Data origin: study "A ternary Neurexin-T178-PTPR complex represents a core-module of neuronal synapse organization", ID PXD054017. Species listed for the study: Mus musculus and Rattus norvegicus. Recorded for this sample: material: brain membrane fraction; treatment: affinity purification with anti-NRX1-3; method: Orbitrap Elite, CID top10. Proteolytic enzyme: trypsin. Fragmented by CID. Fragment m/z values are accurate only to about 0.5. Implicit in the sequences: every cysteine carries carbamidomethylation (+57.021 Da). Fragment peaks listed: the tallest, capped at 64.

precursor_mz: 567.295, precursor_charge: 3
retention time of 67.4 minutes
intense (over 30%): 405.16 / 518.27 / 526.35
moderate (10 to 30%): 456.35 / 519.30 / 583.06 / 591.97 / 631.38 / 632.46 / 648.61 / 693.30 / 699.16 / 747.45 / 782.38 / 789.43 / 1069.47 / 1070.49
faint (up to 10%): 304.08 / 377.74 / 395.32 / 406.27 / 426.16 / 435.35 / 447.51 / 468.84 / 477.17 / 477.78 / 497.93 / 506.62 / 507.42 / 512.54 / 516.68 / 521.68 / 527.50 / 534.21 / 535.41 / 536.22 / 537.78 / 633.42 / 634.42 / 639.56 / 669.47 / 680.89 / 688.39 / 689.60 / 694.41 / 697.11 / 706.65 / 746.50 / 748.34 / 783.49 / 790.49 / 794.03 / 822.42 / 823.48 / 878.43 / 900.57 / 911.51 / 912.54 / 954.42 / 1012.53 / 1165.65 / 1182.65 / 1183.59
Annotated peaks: nothing assigned
Peptide matches: unassigned
Neutral mass: 1698.863 Da